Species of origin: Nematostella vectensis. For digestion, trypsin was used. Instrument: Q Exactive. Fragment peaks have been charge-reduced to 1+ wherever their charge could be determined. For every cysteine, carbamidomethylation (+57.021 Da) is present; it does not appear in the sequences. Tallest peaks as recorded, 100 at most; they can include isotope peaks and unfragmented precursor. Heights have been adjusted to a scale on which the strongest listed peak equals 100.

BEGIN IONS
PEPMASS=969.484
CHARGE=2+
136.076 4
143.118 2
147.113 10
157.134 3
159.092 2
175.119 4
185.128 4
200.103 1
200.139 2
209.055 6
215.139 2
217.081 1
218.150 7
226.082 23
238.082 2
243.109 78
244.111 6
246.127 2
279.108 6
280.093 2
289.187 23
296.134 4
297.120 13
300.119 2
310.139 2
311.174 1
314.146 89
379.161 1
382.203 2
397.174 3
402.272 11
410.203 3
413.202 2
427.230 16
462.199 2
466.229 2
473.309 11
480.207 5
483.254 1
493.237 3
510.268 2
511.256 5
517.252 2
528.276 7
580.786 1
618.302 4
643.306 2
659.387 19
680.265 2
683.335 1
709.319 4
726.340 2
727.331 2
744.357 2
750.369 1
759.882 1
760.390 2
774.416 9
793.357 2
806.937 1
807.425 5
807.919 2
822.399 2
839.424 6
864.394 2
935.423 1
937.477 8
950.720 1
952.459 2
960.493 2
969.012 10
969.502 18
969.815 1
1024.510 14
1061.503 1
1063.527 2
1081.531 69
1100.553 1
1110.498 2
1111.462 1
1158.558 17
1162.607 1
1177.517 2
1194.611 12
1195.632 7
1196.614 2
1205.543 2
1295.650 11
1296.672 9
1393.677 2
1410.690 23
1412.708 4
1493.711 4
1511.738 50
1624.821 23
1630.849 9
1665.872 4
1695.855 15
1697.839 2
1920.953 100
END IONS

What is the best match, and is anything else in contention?
NQALTDTLGSYDWAIAAK (near certain)

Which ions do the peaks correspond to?
147.113 -> y1, 218.150 -> y2, 289.187 -> y3, 402.272 -> y4, 473.309 -> y5, 659.387 -> y6, 774.416 -> y7, 937.477 -> y8, 1024.510 -> y9, 1081.531 -> y10, 1194.611 -> y11, 1410.690 -> y13, 1511.738 -> y14, 1624.821 -> y15, 1695.855 -> y16, 243.109 -> b2, 314.146 -> b3, 427.230 -> b4, 528.276 -> b5, 643.306 -> b6, 744.357 -> b7, 200.139 -> y2-H2O, 1063.527 -> y10-H2O, 226.082 -> b2-NH3, 296.134 -> b3-H2O, 297.120 -> b3-NH3, 410.203 -> b4-NH3, 510.268 -> b5-H2O, 511.256 -> b5-NH3, 726.340 -> b7-H2O, 727.331 -> b7-NH3, 839.424 -> b8-H2O, 157.134 -> AL-CO internal, 185.128 -> AL internal, 200.103 -> QA internal, 215.139 -> LT internal, 217.081 -> TD internal, 136.076 -> Imm-Y, 159.092 -> Imm-W, 244.111 -> b2 13C

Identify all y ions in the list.
y1, y2, y3, y4, y5, y6, y7, y8, y9, y10, y11, y13, y14, y15 and y16.

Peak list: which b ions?
b2, b3, b4, b5, b6 and b7.

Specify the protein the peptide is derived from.
Acyl-coenzyme A oxidase (NEMVEDRAFT_v1g237514, A7STV6), residues 102 to 119.

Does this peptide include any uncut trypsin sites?
None were missed.